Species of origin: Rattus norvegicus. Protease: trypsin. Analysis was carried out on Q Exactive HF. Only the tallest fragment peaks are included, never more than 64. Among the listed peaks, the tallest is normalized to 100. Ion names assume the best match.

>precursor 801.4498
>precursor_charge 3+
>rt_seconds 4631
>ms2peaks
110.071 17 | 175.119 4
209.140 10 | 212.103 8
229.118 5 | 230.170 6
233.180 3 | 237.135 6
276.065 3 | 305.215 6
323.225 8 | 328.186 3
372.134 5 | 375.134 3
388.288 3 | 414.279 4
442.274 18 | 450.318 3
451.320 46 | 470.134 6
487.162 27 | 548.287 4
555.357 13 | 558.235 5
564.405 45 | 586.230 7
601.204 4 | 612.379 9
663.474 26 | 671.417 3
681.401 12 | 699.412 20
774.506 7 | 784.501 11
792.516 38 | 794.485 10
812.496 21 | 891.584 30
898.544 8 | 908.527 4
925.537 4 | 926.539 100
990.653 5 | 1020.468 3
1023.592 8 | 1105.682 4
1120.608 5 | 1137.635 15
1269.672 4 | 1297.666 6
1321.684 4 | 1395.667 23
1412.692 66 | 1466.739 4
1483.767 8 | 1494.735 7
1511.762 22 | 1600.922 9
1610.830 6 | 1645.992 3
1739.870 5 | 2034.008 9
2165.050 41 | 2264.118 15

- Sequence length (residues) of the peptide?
  It contains 16 residues.

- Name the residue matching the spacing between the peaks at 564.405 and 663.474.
  Here the gap is 99.069, a match for valine (V) with its residue mass of 99.068.

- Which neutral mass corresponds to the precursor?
  2401.328 Da = 3 × (m/z − 1.00728).

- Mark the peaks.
  451.320	y1 +K[TMTpro]
564.405	y2 +I
663.474	y3 +V
792.516	y4 +E
891.584	y5 +V
990.653	y6 +V
1105.682	y7 +D
442.274	b1 +[TMTpro]-H
555.357	b2 +I
612.379	b3 +G
699.412	b4 +S
812.496	b5 +I
926.539	b6 +N
1023.592	b7 +P
1137.635	b8 +N
1297.666	b9 +C[Carbamidomethyl]
1412.692	b10 +D
1511.762	b11 +V
1610.830	b12 +V
1739.870	b13 +E
774.506	y4-H2O
681.401	b4-H2O
794.485	b5-H2O
908.527	b6-H2O
1120.608	b8-NH3
1395.667	b10-NH3
1494.735	b11-NH3
414.279	a1
671.417	a4
784.501	a5
898.544	a6
1269.672	a9
1483.767	a11
212.103	internal-NP
229.118	internal-VE
276.065	internal-C[Carbamidomethyl]D
328.186	internal-VVE
372.134	internal-PNC[Carbamidomethyl]
375.134	internal-C[Carbamidomethyl]DV
487.162	internal-PNC[Carbamidomethyl]D
586.230	internal-PNC[Carbamidomethyl]DV
110.071	imm. H
305.215	tag ion

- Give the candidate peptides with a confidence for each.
  [TMTpro]-HIGSINPNC[Carbamidomethyl]DVVEVIK[TMTpro]
Est. probability: 99%

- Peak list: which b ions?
  b1, b2, b3, b4, b5, b6, b7, b8, b9, b10, b11, b12 and b13.

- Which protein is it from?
  [Pyruvate dehydrogenase (acetyl-transferring)] kinase isozyme 1, mitochondrial (Pdk1, Q63065), residues 213 to 228.

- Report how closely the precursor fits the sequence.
  By calculation the m/z is 801.4501, which means an error of -0.4 ppm.